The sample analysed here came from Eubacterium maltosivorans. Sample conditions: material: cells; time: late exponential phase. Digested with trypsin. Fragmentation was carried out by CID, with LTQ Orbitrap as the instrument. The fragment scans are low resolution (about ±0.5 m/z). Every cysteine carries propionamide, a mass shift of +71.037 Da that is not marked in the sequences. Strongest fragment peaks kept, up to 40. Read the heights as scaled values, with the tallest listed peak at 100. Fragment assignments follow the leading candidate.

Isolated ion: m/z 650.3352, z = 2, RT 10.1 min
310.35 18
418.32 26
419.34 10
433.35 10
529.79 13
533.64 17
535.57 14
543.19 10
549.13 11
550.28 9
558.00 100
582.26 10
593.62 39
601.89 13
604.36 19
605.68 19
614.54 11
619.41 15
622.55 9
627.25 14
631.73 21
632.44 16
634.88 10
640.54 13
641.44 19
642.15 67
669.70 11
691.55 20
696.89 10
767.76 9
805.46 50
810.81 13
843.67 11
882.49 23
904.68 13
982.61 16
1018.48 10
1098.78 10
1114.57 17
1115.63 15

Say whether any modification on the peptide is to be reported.
Modifications to report: none.

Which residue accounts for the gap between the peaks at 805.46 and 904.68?
The peaks are 99.22 apart, matching valine (V) with residue mass 99.07.

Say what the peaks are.
418.32 y4, 604.36 y6 +AD, 691.55 y7 +S, 805.46 y8 +N, 904.68 y9 +V, 1114.57 y11 +PL, 558.00 y11++, 882.49 b9, 641.44 precursor-H2O++, 1115.63 y11 isotope

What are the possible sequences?
1) GKPLVNSADAGDR	0.99